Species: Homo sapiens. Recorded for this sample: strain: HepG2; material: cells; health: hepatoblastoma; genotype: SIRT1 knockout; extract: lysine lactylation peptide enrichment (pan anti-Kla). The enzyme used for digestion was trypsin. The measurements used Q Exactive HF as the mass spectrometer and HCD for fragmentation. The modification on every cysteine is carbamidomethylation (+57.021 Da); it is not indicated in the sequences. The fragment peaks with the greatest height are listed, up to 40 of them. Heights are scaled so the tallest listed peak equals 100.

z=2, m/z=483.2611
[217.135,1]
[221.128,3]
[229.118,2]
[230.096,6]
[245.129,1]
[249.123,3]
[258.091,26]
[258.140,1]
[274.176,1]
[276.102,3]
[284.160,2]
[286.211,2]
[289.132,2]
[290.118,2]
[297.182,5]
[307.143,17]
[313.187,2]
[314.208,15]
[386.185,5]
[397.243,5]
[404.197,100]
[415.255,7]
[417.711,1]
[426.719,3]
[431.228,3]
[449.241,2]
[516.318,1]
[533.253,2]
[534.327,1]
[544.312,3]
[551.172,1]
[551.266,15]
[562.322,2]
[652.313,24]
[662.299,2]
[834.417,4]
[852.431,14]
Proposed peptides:
1. LK(+72.02)TFPCK (moderate)
Assigned peaks:
[217.135,1] <internal-FP-CO>
[221.128,3] <internal-TF-CO>
[229.118,2] <?>
[230.096,6] <internal-PC-CO>
[245.129,1] <internal-FP>
[249.123,3] <internal-TF>
[258.091,26] <internal-PC>
[258.140,1] <?>
[274.176,1] <?>
[276.102,3] <?>
[284.160,2] <?>
[286.211,2] <a2>
[289.132,2] <y2-H2O>
[290.118,2] <y2-NH3>
[297.182,5] <b2-NH3>
[307.143,17] <y2>
[313.187,2] <?>
[314.208,15] <b2>
[386.185,5] <y3-H2O>
[397.243,5] <b3-H2O>
[404.197,100] <y3>
[415.255,7] <b3>
[417.711,1] <y6-H2O++>
[426.719,3] <y6++>
[431.228,3] <internal-K(+72.02)TF-H2O>
[449.241,2] <internal-K(+72.02)TF>
[516.318,1] <?>
[533.253,2] <y4-H2O>
[534.327,1] <a4>
[544.312,3] <b4-H2O>
[551.172,1] <?>
[551.266,15] <y4>
[562.322,2] <b4>
[652.313,24] <y5>
[662.299,2] <?>
[834.417,4] <y6-H2O>
[852.431,14] <y6>